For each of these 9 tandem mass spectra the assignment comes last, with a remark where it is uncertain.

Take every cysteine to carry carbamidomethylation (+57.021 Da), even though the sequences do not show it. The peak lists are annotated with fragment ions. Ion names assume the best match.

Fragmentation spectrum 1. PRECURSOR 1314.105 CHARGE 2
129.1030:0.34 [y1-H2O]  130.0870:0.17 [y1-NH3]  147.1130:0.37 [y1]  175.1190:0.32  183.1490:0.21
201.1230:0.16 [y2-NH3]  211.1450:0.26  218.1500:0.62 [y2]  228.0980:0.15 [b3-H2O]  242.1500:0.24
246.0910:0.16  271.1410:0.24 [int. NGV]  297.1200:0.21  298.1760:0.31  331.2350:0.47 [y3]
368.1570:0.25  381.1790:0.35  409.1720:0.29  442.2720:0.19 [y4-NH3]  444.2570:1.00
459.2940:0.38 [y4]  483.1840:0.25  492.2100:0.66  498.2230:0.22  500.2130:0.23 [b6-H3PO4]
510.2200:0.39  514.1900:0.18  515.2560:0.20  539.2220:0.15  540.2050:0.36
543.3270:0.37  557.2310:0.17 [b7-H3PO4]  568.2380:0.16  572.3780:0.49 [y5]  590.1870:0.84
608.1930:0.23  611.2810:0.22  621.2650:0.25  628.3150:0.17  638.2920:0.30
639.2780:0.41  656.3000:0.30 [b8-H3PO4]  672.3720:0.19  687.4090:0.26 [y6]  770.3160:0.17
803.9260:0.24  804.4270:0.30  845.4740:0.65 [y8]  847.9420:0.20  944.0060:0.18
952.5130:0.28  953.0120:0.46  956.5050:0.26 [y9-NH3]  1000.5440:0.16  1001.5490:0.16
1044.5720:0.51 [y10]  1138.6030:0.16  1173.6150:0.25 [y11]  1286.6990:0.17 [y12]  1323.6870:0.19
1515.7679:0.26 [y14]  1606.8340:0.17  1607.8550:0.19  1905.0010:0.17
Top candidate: ASSS[Phospho]ANGVMNINDLEAQGTDLQIAK
Posterior probability: 35%
Other contenders: ASS[Phospho]SANGVMNINDLEAQGTDLQIAK (35%); AS[Phospho]SSANGVMNINDLEAQGTDLQIAK (25%)
Too few site-determining ions to place the modification firmly.

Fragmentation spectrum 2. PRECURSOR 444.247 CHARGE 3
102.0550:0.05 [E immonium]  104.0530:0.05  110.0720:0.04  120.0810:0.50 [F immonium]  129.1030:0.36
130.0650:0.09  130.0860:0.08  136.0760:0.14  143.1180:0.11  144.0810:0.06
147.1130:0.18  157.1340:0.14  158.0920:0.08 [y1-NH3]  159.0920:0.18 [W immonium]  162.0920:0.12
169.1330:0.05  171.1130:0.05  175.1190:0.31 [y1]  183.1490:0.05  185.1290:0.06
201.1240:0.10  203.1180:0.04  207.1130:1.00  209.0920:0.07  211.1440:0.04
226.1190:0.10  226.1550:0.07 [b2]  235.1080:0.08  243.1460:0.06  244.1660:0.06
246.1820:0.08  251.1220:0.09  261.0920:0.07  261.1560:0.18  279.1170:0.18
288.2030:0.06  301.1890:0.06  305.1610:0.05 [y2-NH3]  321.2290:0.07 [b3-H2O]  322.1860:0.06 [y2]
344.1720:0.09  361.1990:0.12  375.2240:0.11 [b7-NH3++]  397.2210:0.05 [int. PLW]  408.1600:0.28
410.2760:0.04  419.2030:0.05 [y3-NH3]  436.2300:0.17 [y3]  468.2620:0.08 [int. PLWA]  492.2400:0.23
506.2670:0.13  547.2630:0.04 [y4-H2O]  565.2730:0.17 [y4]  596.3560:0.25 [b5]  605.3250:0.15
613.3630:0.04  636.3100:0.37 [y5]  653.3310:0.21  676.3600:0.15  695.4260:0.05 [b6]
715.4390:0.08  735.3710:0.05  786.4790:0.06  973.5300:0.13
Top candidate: KPLWAVAENFR
Posterior probability: 99%
Molecular formula: C63H95N17O15

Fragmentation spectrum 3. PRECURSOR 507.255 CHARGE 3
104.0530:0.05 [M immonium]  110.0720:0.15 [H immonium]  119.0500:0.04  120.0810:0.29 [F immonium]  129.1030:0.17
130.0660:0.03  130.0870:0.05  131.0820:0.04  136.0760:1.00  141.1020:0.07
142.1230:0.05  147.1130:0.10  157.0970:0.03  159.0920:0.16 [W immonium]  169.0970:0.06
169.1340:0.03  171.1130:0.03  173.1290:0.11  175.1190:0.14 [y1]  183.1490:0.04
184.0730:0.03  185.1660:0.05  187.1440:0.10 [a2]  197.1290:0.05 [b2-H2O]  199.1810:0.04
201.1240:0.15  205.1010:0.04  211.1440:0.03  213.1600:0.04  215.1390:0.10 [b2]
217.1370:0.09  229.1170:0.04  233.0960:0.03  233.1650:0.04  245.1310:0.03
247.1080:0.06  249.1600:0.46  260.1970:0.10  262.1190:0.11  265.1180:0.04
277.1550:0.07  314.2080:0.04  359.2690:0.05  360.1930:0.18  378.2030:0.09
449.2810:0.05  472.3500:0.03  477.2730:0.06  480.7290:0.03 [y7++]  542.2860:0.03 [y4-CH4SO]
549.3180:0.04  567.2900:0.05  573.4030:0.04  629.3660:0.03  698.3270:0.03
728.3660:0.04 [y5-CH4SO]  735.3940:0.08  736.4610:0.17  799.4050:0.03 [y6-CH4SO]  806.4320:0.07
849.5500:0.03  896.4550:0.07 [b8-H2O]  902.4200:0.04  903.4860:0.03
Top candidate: LTMITPAWFHM[Oxidation]R
Posterior probability: 40%

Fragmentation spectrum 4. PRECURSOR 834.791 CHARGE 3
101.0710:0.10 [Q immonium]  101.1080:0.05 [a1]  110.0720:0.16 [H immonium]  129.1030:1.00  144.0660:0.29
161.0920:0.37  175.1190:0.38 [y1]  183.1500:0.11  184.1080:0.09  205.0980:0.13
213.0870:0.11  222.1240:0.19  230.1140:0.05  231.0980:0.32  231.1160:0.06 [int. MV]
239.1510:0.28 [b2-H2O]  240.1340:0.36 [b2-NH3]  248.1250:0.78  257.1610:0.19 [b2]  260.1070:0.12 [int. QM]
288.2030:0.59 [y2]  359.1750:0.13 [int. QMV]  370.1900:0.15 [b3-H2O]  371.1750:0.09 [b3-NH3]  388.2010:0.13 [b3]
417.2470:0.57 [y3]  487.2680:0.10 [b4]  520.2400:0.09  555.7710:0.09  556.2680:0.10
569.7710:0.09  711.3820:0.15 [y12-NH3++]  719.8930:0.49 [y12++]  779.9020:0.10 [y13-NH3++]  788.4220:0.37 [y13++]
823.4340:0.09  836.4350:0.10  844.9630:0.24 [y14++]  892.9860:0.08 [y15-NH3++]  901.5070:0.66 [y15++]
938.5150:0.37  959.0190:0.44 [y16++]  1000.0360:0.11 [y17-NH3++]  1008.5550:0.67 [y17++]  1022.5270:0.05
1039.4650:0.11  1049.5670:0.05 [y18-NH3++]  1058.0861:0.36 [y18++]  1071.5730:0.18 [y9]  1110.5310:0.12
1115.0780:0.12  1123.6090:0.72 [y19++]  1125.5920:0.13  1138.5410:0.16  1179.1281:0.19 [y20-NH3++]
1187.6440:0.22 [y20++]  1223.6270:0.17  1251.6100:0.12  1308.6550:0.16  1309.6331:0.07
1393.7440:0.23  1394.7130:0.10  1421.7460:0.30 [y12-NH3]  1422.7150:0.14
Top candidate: KQMVVDILHPNRPNISKDELR
Posterior probability: 99%
Molecular formula: C108H184N34O32S

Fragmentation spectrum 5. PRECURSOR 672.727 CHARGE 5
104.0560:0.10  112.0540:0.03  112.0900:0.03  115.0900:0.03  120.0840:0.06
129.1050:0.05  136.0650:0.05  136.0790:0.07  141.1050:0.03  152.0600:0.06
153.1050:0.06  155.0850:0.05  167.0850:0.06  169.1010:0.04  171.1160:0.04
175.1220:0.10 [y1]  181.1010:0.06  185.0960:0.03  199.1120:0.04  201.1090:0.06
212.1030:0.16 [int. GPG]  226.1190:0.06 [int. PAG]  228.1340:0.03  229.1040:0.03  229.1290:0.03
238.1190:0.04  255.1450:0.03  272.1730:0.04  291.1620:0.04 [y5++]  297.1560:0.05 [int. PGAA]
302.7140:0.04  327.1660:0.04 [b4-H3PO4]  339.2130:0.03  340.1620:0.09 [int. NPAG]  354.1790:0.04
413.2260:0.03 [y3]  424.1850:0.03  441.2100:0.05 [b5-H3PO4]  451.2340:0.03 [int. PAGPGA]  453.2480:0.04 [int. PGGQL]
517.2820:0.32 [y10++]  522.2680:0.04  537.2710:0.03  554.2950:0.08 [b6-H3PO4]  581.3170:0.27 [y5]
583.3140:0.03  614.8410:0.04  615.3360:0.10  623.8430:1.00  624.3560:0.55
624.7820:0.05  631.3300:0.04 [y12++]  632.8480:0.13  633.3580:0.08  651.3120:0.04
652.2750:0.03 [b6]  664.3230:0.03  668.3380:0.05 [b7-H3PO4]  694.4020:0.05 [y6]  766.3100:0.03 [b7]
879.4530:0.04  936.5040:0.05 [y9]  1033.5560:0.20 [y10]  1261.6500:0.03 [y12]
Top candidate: S[Phospho]GSLNINPNPAGPGAAPTMIASPMPGGQLPATHR
Posterior probability: 50%
Other contenders: SGS[Phospho]LNINPNPAGPGAAPTMIASPMPGGQLPATHR (35%)
Too few site-determining ions to place the modification firmly.

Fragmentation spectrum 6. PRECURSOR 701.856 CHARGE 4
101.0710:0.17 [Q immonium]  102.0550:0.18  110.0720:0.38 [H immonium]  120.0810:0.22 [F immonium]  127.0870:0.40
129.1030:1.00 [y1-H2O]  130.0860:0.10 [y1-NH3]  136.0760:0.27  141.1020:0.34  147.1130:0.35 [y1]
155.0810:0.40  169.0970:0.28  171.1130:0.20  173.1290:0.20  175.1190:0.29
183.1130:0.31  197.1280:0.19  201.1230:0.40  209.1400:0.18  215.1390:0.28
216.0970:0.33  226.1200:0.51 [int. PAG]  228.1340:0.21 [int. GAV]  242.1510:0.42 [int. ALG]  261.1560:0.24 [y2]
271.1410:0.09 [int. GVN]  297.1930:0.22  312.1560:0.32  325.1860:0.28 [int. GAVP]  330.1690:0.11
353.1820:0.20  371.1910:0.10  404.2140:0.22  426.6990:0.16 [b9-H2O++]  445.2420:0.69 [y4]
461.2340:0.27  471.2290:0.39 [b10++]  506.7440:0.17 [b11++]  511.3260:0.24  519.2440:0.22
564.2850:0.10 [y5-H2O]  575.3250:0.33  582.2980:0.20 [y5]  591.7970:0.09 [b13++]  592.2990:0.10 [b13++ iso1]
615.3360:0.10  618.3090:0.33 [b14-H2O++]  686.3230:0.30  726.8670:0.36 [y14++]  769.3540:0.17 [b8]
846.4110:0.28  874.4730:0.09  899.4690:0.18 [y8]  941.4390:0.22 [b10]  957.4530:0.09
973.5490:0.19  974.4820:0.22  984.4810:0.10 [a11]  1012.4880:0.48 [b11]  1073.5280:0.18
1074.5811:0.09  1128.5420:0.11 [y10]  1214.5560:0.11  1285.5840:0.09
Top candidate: AQGRPSGDTAALGAVPAGVNDFAVHPSNK
Posterior probability: 90%
Molecular formula: C120H190N38O40

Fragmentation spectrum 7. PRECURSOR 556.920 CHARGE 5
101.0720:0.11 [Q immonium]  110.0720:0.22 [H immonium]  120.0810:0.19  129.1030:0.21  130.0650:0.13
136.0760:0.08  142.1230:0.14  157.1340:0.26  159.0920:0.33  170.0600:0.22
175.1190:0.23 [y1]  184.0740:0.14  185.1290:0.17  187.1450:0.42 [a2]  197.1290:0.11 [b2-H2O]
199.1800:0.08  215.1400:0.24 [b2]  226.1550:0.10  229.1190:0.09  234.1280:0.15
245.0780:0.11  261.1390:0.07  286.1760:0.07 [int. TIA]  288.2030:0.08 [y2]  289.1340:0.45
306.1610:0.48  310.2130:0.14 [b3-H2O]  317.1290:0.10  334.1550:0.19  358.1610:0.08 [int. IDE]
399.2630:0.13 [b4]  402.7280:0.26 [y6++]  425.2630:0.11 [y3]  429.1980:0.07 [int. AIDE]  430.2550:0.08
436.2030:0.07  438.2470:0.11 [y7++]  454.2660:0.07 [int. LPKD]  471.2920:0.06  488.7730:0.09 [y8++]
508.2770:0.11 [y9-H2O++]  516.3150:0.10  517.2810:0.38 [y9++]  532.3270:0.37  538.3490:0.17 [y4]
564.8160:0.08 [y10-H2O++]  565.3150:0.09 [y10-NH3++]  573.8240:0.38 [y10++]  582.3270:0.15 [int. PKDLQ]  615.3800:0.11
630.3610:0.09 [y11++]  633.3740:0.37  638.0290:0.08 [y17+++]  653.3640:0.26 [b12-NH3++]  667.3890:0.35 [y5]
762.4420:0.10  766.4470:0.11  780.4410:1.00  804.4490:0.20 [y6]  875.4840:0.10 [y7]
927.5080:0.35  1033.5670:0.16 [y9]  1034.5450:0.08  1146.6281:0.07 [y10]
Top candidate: LTIAIDELPKDLQALLGTAHELHIR
Posterior probability: 99%
Molecular formula: C125H210N34O37

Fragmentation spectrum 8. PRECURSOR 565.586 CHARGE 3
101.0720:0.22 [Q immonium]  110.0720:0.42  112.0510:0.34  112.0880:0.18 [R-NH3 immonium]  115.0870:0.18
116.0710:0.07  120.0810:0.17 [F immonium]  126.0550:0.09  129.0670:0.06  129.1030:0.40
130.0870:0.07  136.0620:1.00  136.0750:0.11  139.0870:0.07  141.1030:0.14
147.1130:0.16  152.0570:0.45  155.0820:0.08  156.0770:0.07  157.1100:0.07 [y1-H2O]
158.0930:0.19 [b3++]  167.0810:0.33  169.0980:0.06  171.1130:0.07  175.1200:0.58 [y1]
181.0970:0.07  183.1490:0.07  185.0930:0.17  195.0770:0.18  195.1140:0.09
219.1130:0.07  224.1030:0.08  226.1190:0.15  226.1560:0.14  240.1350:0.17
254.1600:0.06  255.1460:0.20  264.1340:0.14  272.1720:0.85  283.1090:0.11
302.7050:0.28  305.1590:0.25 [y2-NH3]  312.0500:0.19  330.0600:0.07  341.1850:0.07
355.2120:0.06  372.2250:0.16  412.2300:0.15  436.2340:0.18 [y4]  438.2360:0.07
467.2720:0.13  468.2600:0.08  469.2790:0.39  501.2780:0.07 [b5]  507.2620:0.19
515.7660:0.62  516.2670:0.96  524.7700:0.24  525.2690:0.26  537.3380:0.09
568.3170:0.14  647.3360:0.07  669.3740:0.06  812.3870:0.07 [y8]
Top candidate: RASSVS[Phospho]SQSSTTGGFR
Posterior probability: 45%
Other contenders: RASSVSS[Phospho]QSSTTGGFR (20%); RASSVSSQS[Phospho]STTGGFR (5%); RASSVSSQSS[Phospho]TTGGFR (5%)
Too few site-determining ions to place the modification firmly.

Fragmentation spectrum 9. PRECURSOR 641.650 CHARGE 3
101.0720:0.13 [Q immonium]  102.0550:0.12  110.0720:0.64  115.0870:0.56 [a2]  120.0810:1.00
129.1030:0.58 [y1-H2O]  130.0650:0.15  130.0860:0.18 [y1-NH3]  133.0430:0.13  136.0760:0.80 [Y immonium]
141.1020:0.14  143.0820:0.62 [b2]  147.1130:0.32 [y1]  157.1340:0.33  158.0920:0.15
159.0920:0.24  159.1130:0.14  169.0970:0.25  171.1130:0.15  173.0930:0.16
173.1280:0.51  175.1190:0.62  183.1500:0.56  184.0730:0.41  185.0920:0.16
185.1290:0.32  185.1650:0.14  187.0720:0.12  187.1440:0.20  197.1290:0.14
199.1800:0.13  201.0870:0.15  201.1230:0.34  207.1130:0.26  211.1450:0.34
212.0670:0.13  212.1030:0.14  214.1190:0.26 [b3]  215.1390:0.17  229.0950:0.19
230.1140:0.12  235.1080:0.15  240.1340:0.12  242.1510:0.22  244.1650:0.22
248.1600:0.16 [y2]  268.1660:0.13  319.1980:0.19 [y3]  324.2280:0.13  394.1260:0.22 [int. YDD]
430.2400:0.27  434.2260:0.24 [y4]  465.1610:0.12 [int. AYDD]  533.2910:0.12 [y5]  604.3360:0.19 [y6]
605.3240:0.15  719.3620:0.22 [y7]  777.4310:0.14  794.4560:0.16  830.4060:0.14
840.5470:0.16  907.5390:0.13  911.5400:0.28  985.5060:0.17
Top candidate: AAAYDDILAATQDAVDATK
Posterior probability: 99%
Molecular formula: C82H131N21O32

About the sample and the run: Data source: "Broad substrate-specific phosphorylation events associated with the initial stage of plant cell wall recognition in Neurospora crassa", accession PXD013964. Sampled organism(s): Neurospora crassa. The enzyme used for digestion was trypsin. MS/MS acquired on Q Exactive.